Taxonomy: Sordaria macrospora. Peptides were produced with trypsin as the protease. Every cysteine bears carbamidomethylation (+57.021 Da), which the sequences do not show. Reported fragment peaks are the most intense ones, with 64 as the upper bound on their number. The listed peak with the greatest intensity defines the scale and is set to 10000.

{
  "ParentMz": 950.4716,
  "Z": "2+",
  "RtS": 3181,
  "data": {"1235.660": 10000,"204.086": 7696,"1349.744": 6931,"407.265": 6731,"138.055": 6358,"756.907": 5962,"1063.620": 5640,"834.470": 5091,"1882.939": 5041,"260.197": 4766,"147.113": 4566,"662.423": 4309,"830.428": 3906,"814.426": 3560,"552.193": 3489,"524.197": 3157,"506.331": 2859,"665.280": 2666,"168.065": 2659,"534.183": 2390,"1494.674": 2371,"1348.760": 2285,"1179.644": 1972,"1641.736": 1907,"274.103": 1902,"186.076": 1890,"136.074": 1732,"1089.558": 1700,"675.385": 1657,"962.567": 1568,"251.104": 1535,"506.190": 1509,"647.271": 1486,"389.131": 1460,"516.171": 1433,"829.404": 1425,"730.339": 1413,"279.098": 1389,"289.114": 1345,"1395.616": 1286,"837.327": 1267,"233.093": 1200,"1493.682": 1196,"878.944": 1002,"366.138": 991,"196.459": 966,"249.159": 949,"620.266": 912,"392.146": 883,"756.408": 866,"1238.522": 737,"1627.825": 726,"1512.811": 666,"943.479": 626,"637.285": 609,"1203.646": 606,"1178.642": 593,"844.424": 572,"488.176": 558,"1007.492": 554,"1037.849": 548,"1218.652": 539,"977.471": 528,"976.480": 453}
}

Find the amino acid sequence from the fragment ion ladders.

The precursor's neutral mass is 1898.929 Da, given m/z 950.4716 and charge 2+.

y ions, from the C-terminus, starting at water plus a proton (19.018):
y1 147.113: +128.095 = K
y2 260.197: +113.084 = L/I
y3 407.265: +147.068 = F
y4 506.331: +99.066 = V
y ion 662.423: +156.092 = a gap consistent with R, or G + V
y ion 834.470: +172.047 = a gap consistent with D + G
y ion 962.567: +128.097 = K
y ion 1063.620: +101.053 = T
y ion 1178.642: +115.022 = D
y ion 1235.660: +57.018 = G
The gap from the last y ion to the whole peptide (MH+) is 664.28, which corresponds to a gap, left open

b ladder, starting at 1.007 for a proton, read from the N-terminus:
b ion 274.103: +273.096 = a gap consistent with C(+57.02) + L/I, or S + W
b ion 389.131: +115.028 = a mass that would fit D
b ion 552.193: +163.062 = Y
b ion 665.280: +113.087 = L/I
b ion 837.327: +172.047 = a gap consistent with D + G
b ion 1238.522: +401.195 = a gap, left open
b ion 1493.682: +255.160 = a gap consistent with R + V
Gap between the last b ion and the whole peptide (MH+, less water): 388.24 = a gap, left open

Combined: <gap 273.096><gap 115.028>YLGDTK<gap 172.047><gap 156.092>VFLK. These steps give only the mass of each gap. L = Leu or Ile.

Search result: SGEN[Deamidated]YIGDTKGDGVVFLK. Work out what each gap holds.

The gap of 273.096 is SGE, calculated 273.096.
The gap of 115.028 is N[Deamidated], calculated 115.027.
The gap of 172.047 is GD, calculated 172.048.
The gap of 156.092 is GV, calculated 156.090.
Its calculated mass is 1898.926 Da, and the precursor gives 1898.929.

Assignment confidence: confident
Ion assignments: 1235.66 -> y12 | 407.27 -> y3 | 1063.62 -> y10 | 834.47 -> y8 | 260.20 -> y2 | 147.11 -> y1 | 662.42 -> y6 | 552.19 -> b5 | 524.20 -> a5 | 506.33 -> y4 | 665.28 -> b6 | 534.18 -> b5-18 | 274.10 -> b3 | 136.07 -> imm Y | 962.57 -> y9 | 251.10 -> N[Deamidated]Y-28 internal | 647.27 -> b6-18 | 389.13 -> b4 | 279.10 -> N[Deamidated]Y internal | 837.33 -> b8 | 1493.68 -> b15 | 756.41 -> y14^2 | 1238.52 -> b12 | 637.29 -> a6 | 1178.64 -> y11